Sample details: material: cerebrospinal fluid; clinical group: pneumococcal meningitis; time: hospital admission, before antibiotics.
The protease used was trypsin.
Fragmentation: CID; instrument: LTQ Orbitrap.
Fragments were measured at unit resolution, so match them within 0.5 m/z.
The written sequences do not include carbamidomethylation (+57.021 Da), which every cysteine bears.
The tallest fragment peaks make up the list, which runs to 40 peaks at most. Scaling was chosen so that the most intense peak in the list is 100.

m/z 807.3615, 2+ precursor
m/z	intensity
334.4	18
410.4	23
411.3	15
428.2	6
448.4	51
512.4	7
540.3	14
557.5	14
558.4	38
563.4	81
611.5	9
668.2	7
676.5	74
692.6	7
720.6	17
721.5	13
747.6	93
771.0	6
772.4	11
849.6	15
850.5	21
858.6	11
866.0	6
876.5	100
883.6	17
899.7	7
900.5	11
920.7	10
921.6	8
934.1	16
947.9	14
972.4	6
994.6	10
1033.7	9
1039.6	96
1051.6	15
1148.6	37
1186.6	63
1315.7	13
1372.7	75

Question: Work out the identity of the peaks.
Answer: 410.4 b4-H2O | 428.2 b4 | 448.4 y3 | 557.5 b5-H2O | 558.4 b5-NH3 | 563.4 y4 | 676.5 y5 | 747.6 y6 | 849.6 b7-H2O | 850.5 b7-NH3 | 858.6 y7-H2O | 876.5 y7 | 1033.7 b9-H2O | 1039.6 y8 | 1051.6 b9 | 1148.6 b10-H2O | 1186.6 y9 | 1315.7 y10 | 1372.7 y11

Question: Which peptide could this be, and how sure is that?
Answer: QLGEFYEALDCLR, very strong

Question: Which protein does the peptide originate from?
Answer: Alpha-1-acid glycoprotein 1 (ORM1, P02763), residues 155 to 167.

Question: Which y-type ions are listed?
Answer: y3, y4, y5, y6, y7, y8, y9, y10 and y11.